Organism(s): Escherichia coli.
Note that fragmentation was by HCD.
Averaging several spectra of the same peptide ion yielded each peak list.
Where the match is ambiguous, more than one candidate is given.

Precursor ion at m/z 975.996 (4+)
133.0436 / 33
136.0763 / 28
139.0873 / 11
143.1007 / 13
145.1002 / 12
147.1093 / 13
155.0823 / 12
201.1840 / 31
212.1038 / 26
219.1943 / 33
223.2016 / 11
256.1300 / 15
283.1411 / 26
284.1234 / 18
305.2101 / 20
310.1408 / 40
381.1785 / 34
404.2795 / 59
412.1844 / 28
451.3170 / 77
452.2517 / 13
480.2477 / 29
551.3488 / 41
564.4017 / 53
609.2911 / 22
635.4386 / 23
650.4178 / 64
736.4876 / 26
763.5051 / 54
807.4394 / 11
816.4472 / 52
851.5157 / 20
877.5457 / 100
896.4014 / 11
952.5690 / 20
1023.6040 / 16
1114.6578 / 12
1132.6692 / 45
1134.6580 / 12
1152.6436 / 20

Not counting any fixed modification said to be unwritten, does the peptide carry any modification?
Yes, the peptide has an iTRAQ 8-plex tag on the N-terminus, carbamidomethylation on C13, carbamidomethylation on C18 and an iTRAQ 8-plex tag on K31.

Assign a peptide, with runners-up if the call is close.
(+304.21)-VFVINPGTPNAEC(+57.02)GVSYC(+57.02)PPDAVEATDTALK(+304.21)
Confidence: 0.99

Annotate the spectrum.
b5	877.55
y1	451.32
b3	650.42
b1	404.28
b4	763.51
y2	564.40
y13^2+	816.45
b8	1132.67
b2	551.35
int PPD	310.14
int PPDA	381.18
immonium C(cam)	133.04
int PPDAV	480.25
int PNAE	412.18
immonium Y	136.08
int NP	212.10
int PNA	283.14
y4	736.49
y3	635.44
int PPDAVE	609.29
y8	1152.64
intact tag	305.21
y6	952.57
y5	851.52
int PDA	284.12
y7	1023.60
int PGT	256.13
b8-18	1114.66
int PG	155.08
y13-18^2+	807.44

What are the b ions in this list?
b1, b2, b3, b4, b5 and b8.

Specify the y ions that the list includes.
y1, y2, y3, y4, y5, y6, y7, y8 and y13.

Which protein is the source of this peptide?
Fe/S biogenesis protein NfuA (nfuA, P63020), residues 27 to 57.

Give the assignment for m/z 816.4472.
The ion y13^2+ accounts for m/z 816.4472: the last 13 residues (PPDAVEATDTALK), charge 2+.